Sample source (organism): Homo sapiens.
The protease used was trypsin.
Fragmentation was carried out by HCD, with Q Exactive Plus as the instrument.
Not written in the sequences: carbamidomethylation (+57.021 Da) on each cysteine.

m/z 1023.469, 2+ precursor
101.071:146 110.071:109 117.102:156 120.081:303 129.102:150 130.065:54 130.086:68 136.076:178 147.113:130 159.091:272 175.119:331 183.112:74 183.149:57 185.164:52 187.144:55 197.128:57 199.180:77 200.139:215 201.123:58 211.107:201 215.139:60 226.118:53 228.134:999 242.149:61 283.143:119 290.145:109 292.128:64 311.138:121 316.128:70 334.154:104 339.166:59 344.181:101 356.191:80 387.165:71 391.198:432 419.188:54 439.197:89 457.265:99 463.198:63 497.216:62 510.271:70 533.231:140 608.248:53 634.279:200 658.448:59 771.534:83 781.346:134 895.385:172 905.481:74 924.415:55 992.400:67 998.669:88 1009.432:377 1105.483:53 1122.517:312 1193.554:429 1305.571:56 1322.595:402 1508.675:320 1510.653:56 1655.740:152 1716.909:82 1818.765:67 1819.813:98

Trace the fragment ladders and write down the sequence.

The precursor at m/z 1023.469 with charge 2+ has a neutral mass of 2044.923 Da.

y ions in order from the C-terminus, measured from water plus a proton (19.018):
y1 175.119: +156.101 = R
y2 290.145: +115.026 = D
y3 419.188: +129.043 = E
y4 533.231: +114.043 = N
y5 634.279: +101.048 = T
y6 781.346: +147.067 = F
y7 895.385: +114.039 = N
y8 1009.432: +114.047 = N
y9 1122.517: +113.085 = L/I
y10 1193.554: +71.037 = A
y11 1322.595: +129.041 = E
y12 1508.675: +186.080 = W
y13 1655.740: +147.065 = F
Last y ion to whole peptide (MH+): 390.19 = an unresolved gap

b ions: N-terminus first, starting mass one proton (1.007):
b2 228.134: +227.127 = a gap that fits A + R, or L/I + N, or Q + V (order open)
b3 391.198: +163.064 = Y

So far the sequence reads [227.127 Da]YFWEALNNFTNEDR, with masses in place of the unread parts. I and L are not distinguished.

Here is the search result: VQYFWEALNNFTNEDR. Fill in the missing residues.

- VQ: calculated 227.127, observed 227.127
Whole peptide: calculated 2044.928 Da, measured 2044.923.

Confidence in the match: high
Peak identities: 228.134 [b2] | 391.198 [b3] | 1193.554 [y10] | 1322.595 [y11] | 1009.432 [y8] | 175.119 [y1] | 1508.675 [y12] | 1122.517 [y9] | 120.081 [Imm-F] | 159.091 [Imm-W] | 200.139 [a2] | 211.107 [b2-NH3] | 634.279 [y5] | 136.076 [Imm-Y] | 895.385 [y7] | 1655.740 [y13] | 101.071 [Imm-Q] | 533.231 [y4] | 781.346 [y6] | 311.138 [internal YF] | 283.143 [internal YF-CO] | 290.145 [y2] | 334.154 [internal FW] | 439.197 [internal QYF] | 387.165 [internal WEA] | 316.128 [internal WE] | 992.400 [y8-NH3] | 292.128 [internal QY] | 463.198 [internal FWE] | 497.216 [internal YFW] | 1305.571 [y11-NH3] | 419.188 [y3] | 1105.483 [y9-NH3]